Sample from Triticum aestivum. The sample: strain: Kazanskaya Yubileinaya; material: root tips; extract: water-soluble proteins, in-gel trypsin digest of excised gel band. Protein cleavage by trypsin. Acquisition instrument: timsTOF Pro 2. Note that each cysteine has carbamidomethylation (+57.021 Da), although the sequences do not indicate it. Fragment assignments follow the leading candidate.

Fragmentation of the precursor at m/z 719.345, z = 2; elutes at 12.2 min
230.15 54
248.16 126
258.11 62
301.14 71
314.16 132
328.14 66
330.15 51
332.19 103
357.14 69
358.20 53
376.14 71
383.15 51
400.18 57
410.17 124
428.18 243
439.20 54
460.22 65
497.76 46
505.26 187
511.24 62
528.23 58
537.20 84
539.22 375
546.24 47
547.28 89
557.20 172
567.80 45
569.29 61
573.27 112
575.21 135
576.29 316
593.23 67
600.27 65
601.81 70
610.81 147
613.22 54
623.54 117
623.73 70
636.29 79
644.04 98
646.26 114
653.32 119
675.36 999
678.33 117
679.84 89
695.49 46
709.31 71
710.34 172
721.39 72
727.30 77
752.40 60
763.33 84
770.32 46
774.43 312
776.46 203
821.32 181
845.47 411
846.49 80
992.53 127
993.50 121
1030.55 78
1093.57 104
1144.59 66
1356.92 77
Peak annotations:
m/z 230.15: y2-H2O
m/z 248.16: y2
m/z 258.11: b3
m/z 358.20: y3-H2O
m/z 428.18: b5-H2O
m/z 505.26: y4
m/z 547.28: y10++
m/z 575.21: b6-H2O
m/z 576.29: y5
m/z 593.23: b6
m/z 646.26: b7-H2O
m/z 675.36: y6
m/z 710.34: parent-H2O++
m/z 763.33: b8
m/z 774.43: y7
m/z 845.47: y8
m/z 1093.57: y10
Possible identities:
1. EAGSTM[+15.9949]AVVAEQTK: 0.99
Monoisotopic mass: 1436.6817 Da | Explained intensity: 45% | Backbone bonds with an ion: 8 of 13 | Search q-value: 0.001